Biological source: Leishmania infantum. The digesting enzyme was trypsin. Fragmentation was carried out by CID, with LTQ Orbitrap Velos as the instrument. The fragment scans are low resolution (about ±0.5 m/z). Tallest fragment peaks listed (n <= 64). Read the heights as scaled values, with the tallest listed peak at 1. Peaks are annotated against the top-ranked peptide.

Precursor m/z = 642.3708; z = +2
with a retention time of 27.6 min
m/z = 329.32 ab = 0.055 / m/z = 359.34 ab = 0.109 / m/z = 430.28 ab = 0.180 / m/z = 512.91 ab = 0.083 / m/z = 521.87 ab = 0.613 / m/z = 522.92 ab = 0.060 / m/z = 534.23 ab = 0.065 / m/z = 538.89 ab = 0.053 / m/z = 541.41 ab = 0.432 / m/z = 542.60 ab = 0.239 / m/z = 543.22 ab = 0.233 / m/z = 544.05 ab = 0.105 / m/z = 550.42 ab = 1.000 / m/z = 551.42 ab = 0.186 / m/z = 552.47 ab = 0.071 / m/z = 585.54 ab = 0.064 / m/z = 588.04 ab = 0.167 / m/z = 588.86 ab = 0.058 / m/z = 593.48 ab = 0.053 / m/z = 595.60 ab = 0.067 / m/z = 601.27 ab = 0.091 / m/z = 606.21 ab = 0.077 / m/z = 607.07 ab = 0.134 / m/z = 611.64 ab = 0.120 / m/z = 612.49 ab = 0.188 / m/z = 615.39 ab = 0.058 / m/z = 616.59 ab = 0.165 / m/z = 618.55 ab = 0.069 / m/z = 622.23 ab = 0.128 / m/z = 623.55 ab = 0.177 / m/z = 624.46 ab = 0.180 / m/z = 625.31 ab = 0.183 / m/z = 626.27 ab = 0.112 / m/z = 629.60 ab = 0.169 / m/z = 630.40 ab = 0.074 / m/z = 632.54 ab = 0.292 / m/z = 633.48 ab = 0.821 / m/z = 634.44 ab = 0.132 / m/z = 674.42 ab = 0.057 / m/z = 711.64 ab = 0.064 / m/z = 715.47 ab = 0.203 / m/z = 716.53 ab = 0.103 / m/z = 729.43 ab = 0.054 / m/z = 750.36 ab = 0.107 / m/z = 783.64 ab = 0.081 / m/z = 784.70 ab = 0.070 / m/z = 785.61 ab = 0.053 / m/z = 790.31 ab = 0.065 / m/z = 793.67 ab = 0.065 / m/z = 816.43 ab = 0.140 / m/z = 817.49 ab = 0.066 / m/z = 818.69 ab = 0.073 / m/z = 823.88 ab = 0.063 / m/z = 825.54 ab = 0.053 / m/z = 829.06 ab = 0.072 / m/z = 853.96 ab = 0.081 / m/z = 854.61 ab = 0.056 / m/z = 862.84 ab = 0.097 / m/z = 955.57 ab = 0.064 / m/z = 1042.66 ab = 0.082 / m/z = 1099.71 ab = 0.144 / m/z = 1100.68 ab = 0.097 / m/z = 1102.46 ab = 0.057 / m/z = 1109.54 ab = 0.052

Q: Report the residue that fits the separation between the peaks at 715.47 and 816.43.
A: The distance between the peaks is 100.96, which fits the residue mass of threonine (T), 101.05.

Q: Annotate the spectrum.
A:
y3: 359.34
y4: 430.28
y5: 543.22
y7: 715.47
y8: 816.43
y10: 1042.66
y10 2+: 521.87
y11: 1099.71
y11 2+: 550.42
y12 2+: 607.07
b9: 854.61
b12: 1109.54
b7-H2O: 622.23
parent-H2O 2+: 633.48
y5 M+1: 544.05
y7 M+1: 716.53
y8 M+1: 817.49
y11 M+1: 1100.68

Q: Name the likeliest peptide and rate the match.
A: ALGPETATLAALR
Match probability: 0.99

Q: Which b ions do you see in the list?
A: b9 and b12.